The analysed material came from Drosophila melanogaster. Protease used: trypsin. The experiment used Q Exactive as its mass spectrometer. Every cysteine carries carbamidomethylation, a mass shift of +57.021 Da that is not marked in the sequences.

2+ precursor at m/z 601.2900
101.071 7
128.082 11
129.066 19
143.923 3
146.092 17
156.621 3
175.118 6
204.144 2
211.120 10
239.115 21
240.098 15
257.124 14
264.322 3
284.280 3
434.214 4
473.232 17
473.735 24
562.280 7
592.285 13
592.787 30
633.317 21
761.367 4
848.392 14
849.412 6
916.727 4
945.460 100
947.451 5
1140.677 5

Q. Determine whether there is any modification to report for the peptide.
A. None to report.

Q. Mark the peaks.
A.
m/z 101.071: a1
m/z 175.118: y1
m/z 239.115: b2-H2O
m/z 240.098: b2-NH3
m/z 257.124: b2
m/z 434.214: y3
m/z 473.232: y8++
m/z 562.280: y4
m/z 592.285: prec-H2O++
m/z 592.787: prec-NH3++
m/z 633.317: y5
m/z 761.367: y6
m/z 848.392: y7
m/z 945.460: y8

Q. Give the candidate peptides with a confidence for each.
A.
  QQPSQAQMQR: 0.99

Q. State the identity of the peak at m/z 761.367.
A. m/z 761.367 = y6; the last 6 residues (QAQMQR), charge 1+.

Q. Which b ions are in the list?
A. b2.

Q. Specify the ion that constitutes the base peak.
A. Peak m/z 945.460 -> y8: the last 8 residues (PSQAQMQR), charge 1+.

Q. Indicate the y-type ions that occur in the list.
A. y1, y3, y4, y5, y6, y7 and y8.